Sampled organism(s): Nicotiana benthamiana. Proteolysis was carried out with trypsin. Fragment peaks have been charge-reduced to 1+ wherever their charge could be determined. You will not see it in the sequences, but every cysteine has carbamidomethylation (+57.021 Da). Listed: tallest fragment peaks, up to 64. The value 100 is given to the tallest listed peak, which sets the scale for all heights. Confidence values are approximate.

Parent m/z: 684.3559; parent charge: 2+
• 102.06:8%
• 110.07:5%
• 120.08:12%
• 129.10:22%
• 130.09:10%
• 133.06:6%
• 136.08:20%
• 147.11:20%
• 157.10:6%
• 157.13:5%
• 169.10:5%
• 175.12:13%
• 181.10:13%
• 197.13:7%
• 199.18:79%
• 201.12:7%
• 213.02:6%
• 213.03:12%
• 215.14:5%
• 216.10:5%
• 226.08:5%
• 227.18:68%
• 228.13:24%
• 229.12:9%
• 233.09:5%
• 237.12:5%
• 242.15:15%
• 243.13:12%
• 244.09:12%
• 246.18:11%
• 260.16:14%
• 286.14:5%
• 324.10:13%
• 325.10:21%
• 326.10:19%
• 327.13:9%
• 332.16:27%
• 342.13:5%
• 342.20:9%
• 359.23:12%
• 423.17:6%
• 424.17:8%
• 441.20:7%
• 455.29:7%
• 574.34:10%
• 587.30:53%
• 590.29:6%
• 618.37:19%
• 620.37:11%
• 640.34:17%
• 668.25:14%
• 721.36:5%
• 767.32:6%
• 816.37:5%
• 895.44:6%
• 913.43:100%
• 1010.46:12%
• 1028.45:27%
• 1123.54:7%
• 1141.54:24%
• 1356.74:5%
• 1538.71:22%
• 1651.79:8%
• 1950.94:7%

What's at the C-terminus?
Residue: lysine (K).

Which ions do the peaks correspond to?
147.11 is y1, 246.18 is y2, 587.30 is y5, 816.37 is y7, 913.43 is y8, 1028.45 is y9, 1141.54 is y10, 227.18 is b2, 455.29 is b4, 129.10 is y1-H2O, 130.09 is y1-NH3, 199.18 is a2, 201.12 is int(ID-CO), 229.12 is int(ID), 327.13 is int(DPN), 342.13 is int(DPE), 342.20 is int(LID), 441.20 is int(PEDV), 668.25 is int(PNDPED), 102.06 is imm(E)

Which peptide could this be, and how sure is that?
LLIDPNDPEDVK
Estimated confidence: very high, 99%
Not ruled out: nothing close

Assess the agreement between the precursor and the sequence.
The computed m/z is 684.3563; the error is therefore -0.6 ppm.

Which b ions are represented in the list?
b2 and b4.